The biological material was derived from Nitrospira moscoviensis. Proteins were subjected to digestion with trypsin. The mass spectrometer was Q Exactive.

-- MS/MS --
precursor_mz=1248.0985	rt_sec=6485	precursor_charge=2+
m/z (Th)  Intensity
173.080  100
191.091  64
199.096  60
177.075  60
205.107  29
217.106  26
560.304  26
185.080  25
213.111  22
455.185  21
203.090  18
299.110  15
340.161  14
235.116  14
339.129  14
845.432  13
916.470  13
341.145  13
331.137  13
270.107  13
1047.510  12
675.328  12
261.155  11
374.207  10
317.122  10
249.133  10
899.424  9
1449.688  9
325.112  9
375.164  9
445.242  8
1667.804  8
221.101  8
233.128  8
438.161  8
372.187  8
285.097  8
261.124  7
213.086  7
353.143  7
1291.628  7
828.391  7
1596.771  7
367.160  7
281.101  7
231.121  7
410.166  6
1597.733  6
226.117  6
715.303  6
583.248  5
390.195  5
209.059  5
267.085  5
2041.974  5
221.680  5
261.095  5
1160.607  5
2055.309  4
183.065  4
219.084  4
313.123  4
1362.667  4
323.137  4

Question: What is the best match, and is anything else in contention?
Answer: DPGANPYLAFSAMLMAGLDGIENK
Conf.: firm, 99%

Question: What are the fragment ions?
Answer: 560.304 y(5) | 455.185 b(5) | 340.161 int. PGAN | 845.432 y(8) | 916.470 y(9) | 341.145 b(4) | 270.107 b(3) | 1047.510 y(10) | 675.328 y(6) | 261.155 y(2) | 374.207 int. PYL | 899.424 b(9) | 1449.688 y(14) | 375.164 int. NPY | 445.242 int. PYLA | 1667.804 y(16) | 438.161 b(5)-NH3 | 372.187 y(3)-H2O | 213.086 b(2) | 1291.628 y(12) | 828.391 b(8) | 1596.771 y(15) | 226.117 int. PGA | 715.303 b(7) | 390.195 y(3) | 1160.607 y(11) | 1362.667 y(13) | 323.137 b(4)-H2O